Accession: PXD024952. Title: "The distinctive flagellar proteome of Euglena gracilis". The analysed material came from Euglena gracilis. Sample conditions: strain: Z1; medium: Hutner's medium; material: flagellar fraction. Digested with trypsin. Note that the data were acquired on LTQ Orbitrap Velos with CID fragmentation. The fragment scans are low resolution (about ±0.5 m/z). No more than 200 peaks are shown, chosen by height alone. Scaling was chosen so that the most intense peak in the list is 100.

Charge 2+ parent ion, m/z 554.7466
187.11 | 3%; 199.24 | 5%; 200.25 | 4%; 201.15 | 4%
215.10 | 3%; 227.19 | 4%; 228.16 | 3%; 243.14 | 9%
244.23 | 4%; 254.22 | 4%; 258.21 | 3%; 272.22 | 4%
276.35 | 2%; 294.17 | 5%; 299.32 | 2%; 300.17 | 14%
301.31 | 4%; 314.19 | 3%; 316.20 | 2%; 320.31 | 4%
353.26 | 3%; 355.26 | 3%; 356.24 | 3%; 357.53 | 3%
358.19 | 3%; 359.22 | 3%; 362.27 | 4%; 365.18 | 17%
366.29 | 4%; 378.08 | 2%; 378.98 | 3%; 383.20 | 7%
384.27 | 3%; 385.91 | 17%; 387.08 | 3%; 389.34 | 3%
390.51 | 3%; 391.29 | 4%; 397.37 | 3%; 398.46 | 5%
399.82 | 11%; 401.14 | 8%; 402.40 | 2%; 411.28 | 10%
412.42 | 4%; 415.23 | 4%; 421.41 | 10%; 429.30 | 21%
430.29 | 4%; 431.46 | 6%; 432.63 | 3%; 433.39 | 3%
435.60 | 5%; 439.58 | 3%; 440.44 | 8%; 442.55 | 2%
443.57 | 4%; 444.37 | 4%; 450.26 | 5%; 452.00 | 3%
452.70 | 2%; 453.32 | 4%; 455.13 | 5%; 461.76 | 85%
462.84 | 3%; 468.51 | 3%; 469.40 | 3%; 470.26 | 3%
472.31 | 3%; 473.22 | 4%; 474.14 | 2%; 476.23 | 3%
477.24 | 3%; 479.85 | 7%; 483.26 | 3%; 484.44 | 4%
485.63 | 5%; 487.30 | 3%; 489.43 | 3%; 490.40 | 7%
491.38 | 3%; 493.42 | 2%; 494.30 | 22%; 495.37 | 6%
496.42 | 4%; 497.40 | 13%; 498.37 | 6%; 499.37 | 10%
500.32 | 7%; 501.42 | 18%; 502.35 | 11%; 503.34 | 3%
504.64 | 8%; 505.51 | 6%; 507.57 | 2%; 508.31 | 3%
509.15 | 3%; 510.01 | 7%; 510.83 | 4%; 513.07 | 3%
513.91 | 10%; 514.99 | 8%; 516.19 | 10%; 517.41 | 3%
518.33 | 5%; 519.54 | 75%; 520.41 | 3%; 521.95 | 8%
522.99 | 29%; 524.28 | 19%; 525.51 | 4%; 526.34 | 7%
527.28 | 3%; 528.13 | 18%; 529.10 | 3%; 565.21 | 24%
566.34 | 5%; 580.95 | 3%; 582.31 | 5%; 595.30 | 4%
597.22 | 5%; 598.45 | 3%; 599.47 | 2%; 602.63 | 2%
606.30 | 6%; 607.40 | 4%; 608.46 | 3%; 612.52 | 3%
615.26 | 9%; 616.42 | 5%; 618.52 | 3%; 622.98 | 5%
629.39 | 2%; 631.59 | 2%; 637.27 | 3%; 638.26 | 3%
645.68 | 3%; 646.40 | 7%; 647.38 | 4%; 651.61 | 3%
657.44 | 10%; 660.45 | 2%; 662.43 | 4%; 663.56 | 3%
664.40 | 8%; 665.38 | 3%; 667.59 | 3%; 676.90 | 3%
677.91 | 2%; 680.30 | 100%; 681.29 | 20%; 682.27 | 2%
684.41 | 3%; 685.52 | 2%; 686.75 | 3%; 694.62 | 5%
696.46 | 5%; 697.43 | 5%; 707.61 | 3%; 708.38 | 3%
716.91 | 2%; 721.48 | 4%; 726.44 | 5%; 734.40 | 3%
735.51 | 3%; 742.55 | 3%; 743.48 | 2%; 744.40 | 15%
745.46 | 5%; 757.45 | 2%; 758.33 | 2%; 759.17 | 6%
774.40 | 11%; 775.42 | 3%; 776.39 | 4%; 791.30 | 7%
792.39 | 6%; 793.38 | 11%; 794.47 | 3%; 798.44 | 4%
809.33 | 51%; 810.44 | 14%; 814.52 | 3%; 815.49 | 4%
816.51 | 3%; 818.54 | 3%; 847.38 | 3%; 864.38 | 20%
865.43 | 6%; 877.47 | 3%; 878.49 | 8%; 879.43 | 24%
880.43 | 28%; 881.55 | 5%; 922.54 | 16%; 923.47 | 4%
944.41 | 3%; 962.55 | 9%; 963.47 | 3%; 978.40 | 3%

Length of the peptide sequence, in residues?
10 residues in total.

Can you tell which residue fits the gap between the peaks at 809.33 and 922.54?
gap=113.21; residue=leucine or isoleucine (L/I); residue mass=113.08

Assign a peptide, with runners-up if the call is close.
ADLEDAEAM[Oxidation]K - high

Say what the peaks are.
ion	m/z
y6	680.30
y8++	461.76
y9++	519.54
y7	809.33
y5	565.21
y4	494.30
b4	429.30
y6 13C	681.29
y3	365.18
y8	922.54
b7	744.40
y7 13C	810.44
b3	300.17
b4-H2O	411.28
b6	615.26
b9	962.55
y4 13C	495.37
b7 13C	745.46
y5 13C	566.34
b6 13C	616.42
y2	294.17
y3 13C	366.29
b4 13C	430.29
y8 13C	923.47
b4-H2O 13C	412.42
b9 13C	963.47
b2	187.11

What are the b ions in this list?
b2, b3, b4, b6, b7 and b9.

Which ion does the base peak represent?
m/z 680.30 is y6: the last 6 residues (DAEAMK), charge 1+.

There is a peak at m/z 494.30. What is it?
The identity of the m/z 494.30 peak is y4: the last 4 residues (EAMK), charge 1+.